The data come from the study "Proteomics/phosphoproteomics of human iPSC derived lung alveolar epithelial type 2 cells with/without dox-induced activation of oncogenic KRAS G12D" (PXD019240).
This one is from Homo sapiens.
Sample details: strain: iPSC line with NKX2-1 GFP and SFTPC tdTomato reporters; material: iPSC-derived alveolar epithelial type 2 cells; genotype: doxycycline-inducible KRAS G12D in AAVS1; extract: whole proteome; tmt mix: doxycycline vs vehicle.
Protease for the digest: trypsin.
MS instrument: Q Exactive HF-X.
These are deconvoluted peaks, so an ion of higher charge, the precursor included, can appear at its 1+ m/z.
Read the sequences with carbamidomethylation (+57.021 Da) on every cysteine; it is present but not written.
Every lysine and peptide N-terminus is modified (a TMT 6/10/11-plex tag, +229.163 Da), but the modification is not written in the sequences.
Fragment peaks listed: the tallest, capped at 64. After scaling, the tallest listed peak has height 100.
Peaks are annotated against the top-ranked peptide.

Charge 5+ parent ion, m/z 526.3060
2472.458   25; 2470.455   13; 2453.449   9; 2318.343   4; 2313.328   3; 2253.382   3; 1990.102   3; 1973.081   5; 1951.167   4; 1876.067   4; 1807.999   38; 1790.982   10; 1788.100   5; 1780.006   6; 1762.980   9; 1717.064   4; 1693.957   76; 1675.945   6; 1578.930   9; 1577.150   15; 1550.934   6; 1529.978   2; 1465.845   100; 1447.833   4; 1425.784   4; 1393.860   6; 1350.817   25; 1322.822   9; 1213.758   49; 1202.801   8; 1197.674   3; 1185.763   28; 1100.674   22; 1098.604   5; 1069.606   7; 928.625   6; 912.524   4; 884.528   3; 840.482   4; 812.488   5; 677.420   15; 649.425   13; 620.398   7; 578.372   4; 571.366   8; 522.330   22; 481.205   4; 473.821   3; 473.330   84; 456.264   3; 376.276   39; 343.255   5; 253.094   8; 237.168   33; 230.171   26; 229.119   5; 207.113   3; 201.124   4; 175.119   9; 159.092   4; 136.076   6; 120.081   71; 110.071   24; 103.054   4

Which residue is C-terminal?
Lysine [K].

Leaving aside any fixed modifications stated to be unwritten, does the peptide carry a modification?
Yes, modified as follows: deamidation on N5.

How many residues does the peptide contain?
17 residues.

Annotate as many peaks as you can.
m/z 376.28: y1
m/z 473.33: y2
m/z 237.17: y2^2
m/z 620.40: y3
m/z 343.26: b1
m/z 571.37: b3
m/z 928.63: b4
m/z 522.33: b5^2
m/z 1100.67: b6
m/z 1213.76: b7
m/z 1350.82: b8
m/z 1465.85: b9
m/z 1578.93: b10
m/z 1693.96: b11
m/z 1808.00: b12
m/z 1447.83: b9-18
m/z 1675.95: b11-18
m/z 1790.98: b12-17
m/z 1990.10: b14-18
m/z 1185.76: a7
m/z 1322.82: a8
m/z 1550.93: a10
m/z 1780.01: a12
m/z 201.12: internal-IS
m/z 229.12: internal-ID
m/z 253.09: internal-HD
m/z 481.21: internal-HDLD
m/z 110.07: imm. H
m/z 120.08: imm. F
m/z 230.17: intact tag

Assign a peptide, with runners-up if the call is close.
IIDKN[Deamidated]GIHDLDNISFPK
Match confidence: 0.99

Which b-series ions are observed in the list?
b1, b3, b4, b5, b6, b7, b8, b9, b10, b11 and b12.

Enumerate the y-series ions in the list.
y1, y2 and y3.